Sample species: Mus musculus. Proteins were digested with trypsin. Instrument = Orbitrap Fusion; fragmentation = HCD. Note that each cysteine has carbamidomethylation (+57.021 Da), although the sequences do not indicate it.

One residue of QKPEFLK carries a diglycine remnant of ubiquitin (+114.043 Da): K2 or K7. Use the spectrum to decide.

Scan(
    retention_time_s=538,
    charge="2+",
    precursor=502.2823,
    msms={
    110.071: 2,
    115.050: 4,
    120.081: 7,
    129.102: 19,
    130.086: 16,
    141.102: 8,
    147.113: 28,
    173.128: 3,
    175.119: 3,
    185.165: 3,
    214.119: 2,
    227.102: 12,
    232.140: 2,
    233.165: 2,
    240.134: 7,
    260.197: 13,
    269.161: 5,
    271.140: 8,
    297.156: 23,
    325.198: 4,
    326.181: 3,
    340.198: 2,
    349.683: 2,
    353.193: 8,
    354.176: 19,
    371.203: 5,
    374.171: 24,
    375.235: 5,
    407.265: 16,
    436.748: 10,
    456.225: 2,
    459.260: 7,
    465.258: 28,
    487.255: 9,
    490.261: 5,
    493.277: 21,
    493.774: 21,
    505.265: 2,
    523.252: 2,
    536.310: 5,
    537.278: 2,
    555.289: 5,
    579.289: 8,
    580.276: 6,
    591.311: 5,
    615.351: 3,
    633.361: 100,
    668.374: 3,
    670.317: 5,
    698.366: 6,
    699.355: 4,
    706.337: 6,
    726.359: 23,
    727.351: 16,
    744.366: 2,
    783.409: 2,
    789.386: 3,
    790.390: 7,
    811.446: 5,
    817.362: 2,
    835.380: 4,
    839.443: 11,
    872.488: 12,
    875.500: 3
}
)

K2 is the modified position, so the peptide reads QK(+114.04)PEFLK. Ion(s) y1 at 147.113, y3 at 407.265 and y5 at 633.361: match for K2, no match for K7.

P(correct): 0.99
Peak assignments: y1 147.113, y2 260.197, y3 407.265, y4 536.310, y5 633.361, y6 875.500, b2 371.203, b5 744.366, y1-H2O 129.102, y1-NH3 130.086, y5-H2O 615.351, b2-H2O 353.193, b2-NH3 354.176, b4-H2O 579.289, b4-NH3 580.276, b5-H2O 726.359, b6-H2O 839.443, precursor-H2O^2 493.277, int PE 227.102, int K(+114.04)P 340.198, int PEF 374.171, int PEFL 487.255, imm F 120.081, precursor-H2O^2+i 493.774